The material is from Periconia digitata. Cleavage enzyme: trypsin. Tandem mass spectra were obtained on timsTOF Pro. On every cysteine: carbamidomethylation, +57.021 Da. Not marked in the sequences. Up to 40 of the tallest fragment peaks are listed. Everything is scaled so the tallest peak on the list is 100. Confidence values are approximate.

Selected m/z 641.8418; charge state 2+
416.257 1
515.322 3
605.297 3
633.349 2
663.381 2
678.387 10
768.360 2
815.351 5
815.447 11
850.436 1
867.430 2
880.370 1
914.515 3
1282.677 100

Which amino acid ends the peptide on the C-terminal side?
It is arginine (R).

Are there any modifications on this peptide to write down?
Yes, the following: cyclisation to pyroglutamate on the N-terminus.

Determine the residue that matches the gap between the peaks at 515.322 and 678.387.
The step is 163.065; tyrosine (Y) has residue mass 163.063 and matches it.

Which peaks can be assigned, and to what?
- y3, 416.257
- y4, 515.322
- y5, 678.387
- y6, 815.447
- y7, 914.515
- b6, 605.297
- b7, 768.360
- b8, 867.430
- p, 1282.677

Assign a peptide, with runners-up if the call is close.
(pyro)-QSGLVHYVQIR
Probability correct: 0.99

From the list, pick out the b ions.
b6, b7 and b8.